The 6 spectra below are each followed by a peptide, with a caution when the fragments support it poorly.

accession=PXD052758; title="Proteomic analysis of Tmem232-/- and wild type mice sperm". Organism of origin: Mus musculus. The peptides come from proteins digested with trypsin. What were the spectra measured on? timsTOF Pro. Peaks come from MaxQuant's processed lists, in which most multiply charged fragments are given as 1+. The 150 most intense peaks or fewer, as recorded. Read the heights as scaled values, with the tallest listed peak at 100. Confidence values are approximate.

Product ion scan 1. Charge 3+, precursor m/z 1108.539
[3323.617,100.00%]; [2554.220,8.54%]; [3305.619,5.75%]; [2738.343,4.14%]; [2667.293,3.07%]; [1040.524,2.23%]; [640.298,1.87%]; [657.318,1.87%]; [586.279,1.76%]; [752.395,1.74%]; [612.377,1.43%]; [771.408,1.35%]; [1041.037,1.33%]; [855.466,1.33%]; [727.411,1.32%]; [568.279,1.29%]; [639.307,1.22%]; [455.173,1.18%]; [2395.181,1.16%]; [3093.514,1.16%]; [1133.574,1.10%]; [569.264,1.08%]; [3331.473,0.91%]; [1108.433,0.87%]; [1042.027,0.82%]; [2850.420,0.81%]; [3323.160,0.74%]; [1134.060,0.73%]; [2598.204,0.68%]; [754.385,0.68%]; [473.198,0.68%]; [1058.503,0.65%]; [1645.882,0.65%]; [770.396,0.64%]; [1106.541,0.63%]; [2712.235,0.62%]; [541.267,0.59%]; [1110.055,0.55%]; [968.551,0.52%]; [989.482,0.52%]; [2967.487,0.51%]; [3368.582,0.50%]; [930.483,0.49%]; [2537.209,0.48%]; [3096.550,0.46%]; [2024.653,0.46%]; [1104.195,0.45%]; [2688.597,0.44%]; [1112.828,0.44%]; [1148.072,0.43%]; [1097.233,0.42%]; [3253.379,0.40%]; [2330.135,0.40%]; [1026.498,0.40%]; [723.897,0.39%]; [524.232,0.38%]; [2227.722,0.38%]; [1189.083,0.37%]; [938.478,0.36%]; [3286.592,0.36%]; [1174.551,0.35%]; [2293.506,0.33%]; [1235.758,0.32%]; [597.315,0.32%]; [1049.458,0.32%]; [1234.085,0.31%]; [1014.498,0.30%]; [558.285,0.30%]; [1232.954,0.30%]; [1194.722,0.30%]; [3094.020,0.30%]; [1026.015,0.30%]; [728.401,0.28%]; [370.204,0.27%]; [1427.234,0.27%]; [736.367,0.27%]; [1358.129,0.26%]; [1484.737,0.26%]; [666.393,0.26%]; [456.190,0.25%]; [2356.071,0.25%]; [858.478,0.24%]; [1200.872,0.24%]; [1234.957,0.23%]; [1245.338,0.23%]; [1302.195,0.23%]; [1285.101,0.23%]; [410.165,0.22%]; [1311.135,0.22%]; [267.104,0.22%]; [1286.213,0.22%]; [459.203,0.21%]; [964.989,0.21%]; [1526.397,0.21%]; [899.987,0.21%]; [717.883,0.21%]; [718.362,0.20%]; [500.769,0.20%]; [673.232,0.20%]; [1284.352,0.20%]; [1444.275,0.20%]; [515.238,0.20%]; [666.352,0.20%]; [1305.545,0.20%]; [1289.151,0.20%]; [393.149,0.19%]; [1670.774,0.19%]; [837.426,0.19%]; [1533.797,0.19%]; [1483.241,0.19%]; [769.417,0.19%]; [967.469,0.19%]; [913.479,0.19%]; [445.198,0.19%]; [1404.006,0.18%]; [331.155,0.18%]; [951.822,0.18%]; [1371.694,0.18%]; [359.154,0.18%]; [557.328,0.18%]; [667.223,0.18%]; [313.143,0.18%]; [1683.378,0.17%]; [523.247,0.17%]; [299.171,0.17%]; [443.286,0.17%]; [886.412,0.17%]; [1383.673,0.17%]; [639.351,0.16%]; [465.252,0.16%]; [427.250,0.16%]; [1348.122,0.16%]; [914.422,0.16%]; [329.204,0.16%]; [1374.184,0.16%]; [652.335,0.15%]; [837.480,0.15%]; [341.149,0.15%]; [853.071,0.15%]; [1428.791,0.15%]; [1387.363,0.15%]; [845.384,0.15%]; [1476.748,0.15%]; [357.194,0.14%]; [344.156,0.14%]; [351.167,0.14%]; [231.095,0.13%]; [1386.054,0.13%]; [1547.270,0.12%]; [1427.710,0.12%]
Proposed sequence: ETGANLAIC[Carbamidomethyl]QWGFDDEANHLLLQN[Deamidated]GLPAVR
Conf.: strong
Not ruled out: none
Labelled peaks: 231.10 b2, 299.17 int ANL, 341.15 b4-H2O, 344.16 int TGAN, 359.15 b4, 473.20 b5, 558.29 a6, 568.28 b6-H2O, 569.26 b6-NH3, 586.28 b6, 612.38 y6, 639.31 b7-H2O, 640.30 b7-NH3, 657.32 b7, 666.39 y12++, 727.41 y7, 752.40 b8-H2O, 770.40 b8, 855.47 y8, 938.48 y17++, 968.55 y9, 1040.52 y19++, 1058.50 b10, 1133.57 y20++, 1189.08 y21-NH3++, 1194.72 y11, 1348.12 b24-NH3++, 1428.79 y13-NH3, 1483.24 y26++, 1547.27 y28++, 1645.88 y15, 2356.07 b21, 2537.21 y22-NH3, 2554.22 y22, 2667.29 y23, 2712.24 b24, 2738.34 y24, 3093.51 y28, 3323.62 precursor

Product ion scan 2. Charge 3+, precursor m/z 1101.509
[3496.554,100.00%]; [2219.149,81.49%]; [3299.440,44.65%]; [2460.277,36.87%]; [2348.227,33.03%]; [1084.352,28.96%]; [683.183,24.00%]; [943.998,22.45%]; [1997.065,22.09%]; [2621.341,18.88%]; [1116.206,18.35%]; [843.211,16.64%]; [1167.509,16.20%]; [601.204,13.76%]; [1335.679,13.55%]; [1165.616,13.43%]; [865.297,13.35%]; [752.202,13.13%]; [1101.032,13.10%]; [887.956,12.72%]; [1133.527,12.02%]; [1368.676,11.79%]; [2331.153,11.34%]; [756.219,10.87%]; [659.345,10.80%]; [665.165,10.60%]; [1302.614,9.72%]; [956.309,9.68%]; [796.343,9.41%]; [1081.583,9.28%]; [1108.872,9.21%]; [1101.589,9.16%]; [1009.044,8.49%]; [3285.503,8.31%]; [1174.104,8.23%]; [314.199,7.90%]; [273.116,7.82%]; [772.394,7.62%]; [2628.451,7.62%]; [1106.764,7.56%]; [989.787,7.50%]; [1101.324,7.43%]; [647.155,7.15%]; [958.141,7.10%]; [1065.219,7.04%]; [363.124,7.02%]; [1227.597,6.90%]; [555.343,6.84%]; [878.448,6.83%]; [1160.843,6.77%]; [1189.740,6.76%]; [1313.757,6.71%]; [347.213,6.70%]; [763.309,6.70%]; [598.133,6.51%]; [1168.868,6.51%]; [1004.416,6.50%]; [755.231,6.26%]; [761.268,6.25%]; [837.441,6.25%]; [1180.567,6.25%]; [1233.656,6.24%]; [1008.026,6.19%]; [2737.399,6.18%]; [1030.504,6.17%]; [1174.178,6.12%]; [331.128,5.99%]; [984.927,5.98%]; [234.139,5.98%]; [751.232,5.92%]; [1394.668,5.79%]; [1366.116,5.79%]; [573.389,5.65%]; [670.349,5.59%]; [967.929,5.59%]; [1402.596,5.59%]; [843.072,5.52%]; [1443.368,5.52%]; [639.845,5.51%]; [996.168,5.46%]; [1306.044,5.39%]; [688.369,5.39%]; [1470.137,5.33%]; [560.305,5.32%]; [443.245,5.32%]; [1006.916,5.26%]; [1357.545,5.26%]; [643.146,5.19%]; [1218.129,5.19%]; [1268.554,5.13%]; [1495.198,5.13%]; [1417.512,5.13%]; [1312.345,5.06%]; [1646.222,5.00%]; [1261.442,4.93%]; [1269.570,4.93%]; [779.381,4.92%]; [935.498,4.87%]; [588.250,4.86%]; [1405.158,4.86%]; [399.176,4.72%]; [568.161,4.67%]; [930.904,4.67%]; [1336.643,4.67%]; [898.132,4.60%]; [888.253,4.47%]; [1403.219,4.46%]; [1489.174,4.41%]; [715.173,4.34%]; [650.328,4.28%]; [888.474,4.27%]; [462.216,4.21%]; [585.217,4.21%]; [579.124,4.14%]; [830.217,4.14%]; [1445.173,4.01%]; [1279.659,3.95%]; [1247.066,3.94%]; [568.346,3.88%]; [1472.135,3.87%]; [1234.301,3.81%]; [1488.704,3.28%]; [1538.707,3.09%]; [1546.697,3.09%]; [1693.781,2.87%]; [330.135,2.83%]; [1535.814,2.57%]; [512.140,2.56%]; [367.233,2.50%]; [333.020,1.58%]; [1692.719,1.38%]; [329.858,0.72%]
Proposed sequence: EAESC[Trioxidation]DC[Carbamidomethyl]LQGFQLTHSLGGGTGSGMGTLLISK
Conf.: very weak
Not ruled out: none
Labelled peaks: 273.12 int GGGT, 330.14 b3, 568.16 b5, 573.39 y5, 639.85 y14++, 659.35 y15-H2O++, 665.17 b6-H2O, 683.18 b6, 843.21 b7, 878.45 y19-H2O++, 935.50 y20-NH3++, 944.00 y20++, 956.31 b8, 1004.42 b18-NH3++, 1008.03 y21++, 1081.58 y22++, 1084.35 b9, 1165.62 y24-NH3++, 1174.10 y24++, 1306.04 b26-H2O++, 1335.68 y15, 1470.14 b29-NH3++, 1535.81 y17, 1997.07 y21-H2O, 2219.15 y23, 2460.28 y25

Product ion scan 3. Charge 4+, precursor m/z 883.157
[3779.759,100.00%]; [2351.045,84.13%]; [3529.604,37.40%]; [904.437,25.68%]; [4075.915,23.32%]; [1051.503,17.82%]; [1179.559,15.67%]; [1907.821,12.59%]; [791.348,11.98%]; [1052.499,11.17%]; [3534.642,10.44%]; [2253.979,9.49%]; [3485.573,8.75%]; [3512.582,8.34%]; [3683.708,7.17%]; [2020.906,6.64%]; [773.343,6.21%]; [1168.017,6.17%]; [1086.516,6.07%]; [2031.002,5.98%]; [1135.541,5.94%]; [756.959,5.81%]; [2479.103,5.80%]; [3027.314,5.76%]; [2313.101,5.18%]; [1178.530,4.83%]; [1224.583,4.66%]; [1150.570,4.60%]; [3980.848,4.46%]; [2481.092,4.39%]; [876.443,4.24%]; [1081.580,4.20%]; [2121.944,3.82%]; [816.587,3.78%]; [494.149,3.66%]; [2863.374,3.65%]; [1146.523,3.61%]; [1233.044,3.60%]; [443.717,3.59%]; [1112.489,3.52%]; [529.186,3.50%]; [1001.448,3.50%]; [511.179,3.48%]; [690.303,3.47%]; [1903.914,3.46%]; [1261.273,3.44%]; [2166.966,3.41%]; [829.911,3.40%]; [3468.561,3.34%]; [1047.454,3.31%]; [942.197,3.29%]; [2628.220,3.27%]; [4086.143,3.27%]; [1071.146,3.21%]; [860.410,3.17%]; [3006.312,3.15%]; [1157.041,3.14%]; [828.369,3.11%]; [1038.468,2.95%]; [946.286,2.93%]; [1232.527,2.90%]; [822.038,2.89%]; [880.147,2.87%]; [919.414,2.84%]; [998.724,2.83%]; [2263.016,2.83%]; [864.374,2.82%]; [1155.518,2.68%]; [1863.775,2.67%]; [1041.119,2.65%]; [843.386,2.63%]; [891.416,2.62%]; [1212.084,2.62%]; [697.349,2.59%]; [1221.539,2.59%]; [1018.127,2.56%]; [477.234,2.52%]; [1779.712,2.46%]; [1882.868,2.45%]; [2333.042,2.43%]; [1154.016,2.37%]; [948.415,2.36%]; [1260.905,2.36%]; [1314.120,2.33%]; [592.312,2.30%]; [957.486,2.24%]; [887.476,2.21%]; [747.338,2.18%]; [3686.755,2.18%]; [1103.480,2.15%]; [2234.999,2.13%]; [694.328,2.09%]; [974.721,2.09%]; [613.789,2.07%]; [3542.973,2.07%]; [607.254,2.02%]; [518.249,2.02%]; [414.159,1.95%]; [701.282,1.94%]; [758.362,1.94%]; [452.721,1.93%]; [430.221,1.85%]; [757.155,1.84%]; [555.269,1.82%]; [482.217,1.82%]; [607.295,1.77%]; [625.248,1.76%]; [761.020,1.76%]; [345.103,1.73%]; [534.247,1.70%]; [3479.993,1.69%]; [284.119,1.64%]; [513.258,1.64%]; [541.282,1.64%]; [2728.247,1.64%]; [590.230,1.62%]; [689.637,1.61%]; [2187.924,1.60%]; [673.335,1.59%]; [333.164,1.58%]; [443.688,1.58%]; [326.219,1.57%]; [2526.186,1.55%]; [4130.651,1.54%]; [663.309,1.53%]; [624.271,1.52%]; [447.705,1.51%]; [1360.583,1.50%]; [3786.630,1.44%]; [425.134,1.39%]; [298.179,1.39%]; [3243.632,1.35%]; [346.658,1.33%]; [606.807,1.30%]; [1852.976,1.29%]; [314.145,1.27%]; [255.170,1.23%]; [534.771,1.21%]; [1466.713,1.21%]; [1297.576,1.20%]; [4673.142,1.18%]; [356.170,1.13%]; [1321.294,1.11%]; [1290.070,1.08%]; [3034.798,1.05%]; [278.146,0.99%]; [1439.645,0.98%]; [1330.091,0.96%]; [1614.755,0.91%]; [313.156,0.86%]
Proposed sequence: FRC[Carbamidomethyl]PETLFQPSFIGMESAGIHETTYNSIMK, carrying a potassium ion in place of a proton (+37.956 Da) at an undetermined site
Conf.: weak
Not ruled out: none
Labelled peaks: 443.72 b7-H2O++, 452.72 b7++, 592.31 y5, 690.30 b5, 697.35 y12++, 747.34 b12-NH3++, 773.34 b6-H2O, 791.35 b6, 876.44 a7, 904.44 b7, 957.49 y8, 1001.45 y18-H2O++, 1018.13 b26+++, 1051.50 b8, 1052.50 b8 isotope, 1086.52 y9, 1154.02 b20++, 1179.56 b9, 2166.97 y19, 2253.98 y20, 2333.04 y21-H2O, 2351.05 y21, 2479.10 y22, 3529.60 precursor

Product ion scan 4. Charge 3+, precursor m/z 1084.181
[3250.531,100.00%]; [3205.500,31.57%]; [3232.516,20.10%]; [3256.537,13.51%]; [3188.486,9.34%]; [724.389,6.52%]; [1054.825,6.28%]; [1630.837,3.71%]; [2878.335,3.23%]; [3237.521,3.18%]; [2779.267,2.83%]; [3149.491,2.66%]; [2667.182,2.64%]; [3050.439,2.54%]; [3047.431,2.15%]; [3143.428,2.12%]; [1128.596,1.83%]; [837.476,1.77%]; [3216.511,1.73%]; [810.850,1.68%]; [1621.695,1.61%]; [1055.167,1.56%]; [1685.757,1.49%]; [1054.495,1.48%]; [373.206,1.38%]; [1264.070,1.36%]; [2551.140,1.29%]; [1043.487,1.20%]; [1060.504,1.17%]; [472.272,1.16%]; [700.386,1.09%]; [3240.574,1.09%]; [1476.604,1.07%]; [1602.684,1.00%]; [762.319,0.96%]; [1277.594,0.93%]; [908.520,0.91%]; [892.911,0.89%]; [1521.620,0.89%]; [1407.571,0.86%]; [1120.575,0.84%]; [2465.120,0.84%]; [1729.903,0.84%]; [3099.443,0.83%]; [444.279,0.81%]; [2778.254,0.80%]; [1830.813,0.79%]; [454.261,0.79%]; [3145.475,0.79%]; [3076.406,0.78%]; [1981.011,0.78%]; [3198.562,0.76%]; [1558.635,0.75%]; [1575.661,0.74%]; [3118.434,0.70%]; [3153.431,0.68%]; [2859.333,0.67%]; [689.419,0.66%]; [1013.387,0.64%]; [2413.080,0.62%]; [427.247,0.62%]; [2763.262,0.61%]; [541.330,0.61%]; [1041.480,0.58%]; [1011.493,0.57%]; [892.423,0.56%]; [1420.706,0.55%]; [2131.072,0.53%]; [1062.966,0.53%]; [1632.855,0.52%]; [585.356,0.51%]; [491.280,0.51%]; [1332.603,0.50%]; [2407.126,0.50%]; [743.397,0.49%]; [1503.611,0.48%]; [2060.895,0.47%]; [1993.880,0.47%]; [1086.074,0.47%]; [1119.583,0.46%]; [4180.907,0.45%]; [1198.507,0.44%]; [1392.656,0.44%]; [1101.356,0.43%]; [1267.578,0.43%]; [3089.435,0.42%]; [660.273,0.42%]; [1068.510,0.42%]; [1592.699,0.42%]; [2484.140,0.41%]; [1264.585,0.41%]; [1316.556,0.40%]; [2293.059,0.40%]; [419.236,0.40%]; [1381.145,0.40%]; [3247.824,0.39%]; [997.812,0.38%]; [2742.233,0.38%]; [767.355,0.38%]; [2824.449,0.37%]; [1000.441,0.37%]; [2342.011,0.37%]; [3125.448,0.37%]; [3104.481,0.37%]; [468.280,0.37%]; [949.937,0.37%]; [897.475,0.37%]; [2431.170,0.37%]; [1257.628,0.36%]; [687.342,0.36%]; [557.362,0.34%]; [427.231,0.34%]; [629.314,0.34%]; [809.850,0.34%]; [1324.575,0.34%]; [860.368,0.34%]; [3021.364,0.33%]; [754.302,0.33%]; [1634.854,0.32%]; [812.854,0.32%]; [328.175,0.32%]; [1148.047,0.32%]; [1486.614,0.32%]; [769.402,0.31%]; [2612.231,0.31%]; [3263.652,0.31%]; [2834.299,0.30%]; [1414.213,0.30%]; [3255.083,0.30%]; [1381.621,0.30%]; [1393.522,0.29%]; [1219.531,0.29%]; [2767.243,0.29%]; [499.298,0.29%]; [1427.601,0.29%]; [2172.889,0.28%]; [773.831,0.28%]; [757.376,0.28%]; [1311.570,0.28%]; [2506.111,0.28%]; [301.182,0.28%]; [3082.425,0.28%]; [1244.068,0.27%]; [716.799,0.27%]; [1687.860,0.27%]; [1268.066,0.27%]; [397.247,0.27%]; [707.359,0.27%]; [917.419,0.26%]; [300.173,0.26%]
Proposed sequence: TTGIVLDSGDGVTHNVP[Oxidation]IYEGYALPHAIMR and a calcium ion in place of two protons (+37.947 Da), position not fixed by the fragments
Conf.: weak
Not ruled out: none
Labelled peaks: 373.21 b4, 419.24 y3, 444.28 a5, 454.26 b5-H2O, 472.27 b5, 557.36 a6, 585.36 b6, 700.39 b7, 707.36 y6-NH3, 724.39 y6, 769.40 b8-H2O, 837.48 y7, 892.42 y15++, 908.52 y8, 997.81 y27+++, 1068.51 y18++, 1128.60 y10, 1264.07 b24++, 1267.58 y23-NH3++, 1277.59 y11-H2O, 1324.58 y24-H2O++, 1381.15 b26++, 1381.62 y25-NH3++, 2407.13 y21, 2551.14 y23, 2779.27 y25, 2878.34 y26, 3076.41 b29, 3149.49 y29, 3250.53 precursor

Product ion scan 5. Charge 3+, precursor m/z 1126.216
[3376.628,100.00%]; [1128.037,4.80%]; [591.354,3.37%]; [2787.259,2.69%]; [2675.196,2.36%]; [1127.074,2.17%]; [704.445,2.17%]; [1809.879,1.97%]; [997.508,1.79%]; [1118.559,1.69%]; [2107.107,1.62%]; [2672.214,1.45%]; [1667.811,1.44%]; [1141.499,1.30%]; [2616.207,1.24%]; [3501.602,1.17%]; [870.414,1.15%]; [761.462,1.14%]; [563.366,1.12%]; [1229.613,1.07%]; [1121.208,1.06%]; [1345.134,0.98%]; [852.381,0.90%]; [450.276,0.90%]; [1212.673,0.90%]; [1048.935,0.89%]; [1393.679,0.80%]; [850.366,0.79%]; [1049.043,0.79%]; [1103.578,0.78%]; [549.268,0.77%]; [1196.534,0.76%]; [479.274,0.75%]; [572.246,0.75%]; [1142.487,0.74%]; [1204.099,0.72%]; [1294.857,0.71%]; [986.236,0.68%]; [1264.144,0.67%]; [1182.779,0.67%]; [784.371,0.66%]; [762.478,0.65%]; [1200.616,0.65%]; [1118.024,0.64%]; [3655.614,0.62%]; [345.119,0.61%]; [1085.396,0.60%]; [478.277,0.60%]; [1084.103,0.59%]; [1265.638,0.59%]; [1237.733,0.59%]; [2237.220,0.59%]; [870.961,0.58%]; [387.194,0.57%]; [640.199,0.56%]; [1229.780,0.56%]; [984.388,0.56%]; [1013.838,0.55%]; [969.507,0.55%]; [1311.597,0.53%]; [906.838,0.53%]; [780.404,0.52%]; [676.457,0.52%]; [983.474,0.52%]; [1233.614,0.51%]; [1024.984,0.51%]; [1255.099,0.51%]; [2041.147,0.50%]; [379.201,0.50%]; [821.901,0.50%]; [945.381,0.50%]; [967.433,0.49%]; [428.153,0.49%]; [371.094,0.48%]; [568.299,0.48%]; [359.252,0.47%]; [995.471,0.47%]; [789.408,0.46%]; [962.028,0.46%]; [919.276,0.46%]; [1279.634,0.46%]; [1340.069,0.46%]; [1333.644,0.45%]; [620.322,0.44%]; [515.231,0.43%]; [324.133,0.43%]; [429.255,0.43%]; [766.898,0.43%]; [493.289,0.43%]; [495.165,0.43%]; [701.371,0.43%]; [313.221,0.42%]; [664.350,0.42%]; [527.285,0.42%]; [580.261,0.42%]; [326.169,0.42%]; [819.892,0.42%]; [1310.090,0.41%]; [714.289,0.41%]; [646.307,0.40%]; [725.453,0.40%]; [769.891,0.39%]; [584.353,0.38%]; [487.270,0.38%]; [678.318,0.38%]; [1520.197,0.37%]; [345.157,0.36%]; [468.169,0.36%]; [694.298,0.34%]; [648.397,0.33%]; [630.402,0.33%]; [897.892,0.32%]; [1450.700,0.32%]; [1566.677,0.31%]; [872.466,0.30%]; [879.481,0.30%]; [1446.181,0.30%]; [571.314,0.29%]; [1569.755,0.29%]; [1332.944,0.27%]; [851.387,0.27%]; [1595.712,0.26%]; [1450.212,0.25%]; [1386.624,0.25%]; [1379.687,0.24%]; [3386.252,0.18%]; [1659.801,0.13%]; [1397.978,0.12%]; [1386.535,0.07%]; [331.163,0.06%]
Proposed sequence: VLGAHILGPGAGEMVNEAALALEYGASC[Carbamidomethyl]EDIAR with a sodium ion in place of a proton (+21.982 Da); the site is not settled
Conf.: weak
Not ruled out: none
Labelled peaks: 478.28 b5, 563.37 a6, 591.35 b6, 704.45 b7, 761.46 b8, 769.89 b16++, 784.37 y14++, 819.89 y15++, 850.37 y7, 997.51 b21++, 1118.56 b23++, 1141.50 y10, 1264.14 b26++, 1667.81 b17, 1809.88 b19, 2107.11 b22, 2616.21 y25, 3376.63 precursor

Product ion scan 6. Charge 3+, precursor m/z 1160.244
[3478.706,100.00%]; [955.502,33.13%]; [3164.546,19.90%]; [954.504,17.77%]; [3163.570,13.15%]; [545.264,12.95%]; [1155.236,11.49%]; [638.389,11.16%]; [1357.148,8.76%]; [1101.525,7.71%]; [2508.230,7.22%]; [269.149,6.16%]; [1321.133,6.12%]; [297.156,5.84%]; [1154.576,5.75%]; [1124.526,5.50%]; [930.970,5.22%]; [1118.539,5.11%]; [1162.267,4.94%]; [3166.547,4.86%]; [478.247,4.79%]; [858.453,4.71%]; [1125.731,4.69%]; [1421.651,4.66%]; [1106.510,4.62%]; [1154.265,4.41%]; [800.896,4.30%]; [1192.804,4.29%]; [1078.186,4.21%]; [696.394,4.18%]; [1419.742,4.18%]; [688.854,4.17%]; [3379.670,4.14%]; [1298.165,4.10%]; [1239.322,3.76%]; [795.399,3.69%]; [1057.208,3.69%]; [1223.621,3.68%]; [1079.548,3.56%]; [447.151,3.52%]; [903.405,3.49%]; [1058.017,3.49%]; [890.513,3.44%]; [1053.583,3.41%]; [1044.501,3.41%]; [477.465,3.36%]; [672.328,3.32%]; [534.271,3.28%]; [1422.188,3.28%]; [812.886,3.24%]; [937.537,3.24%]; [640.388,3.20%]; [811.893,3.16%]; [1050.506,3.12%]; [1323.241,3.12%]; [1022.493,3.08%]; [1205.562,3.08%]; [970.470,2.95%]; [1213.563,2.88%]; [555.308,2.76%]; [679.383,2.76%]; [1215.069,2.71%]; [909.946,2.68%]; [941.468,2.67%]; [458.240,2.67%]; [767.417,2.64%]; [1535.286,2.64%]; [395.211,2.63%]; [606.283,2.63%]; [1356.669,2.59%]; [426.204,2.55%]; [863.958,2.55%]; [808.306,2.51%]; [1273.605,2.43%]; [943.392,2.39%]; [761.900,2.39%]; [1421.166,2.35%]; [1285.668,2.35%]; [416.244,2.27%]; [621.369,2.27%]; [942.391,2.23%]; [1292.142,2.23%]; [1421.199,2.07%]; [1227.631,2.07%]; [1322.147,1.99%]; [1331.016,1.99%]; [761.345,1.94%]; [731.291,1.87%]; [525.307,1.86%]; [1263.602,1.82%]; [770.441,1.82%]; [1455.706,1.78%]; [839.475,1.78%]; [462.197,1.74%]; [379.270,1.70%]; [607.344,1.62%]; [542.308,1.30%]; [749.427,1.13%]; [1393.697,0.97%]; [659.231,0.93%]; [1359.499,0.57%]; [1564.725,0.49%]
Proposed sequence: AATAPLLEAVDNLSAFASNPEFSSVPAQISPEGR with a sodium ion in place of a proton (+21.982 Da) (unlocalised)
Conf.: weak
Not ruled out: none
Labelled peaks: 297.16 b4-H2O, 458.24 y4, 525.31 b6, 545.26 y5, 638.39 b7, 749.43 b8-H2O, 767.42 b8, 800.90 y15++, 937.54 b10, 954.50 y9, 1053.58 y10, 1154.58 precursor-NH3+++, 1227.63 y12, 1321.13 y25++, 1356.67 y26++, 1421.17 y27++, 2508.23 b25-NH3, 3478.71 precursor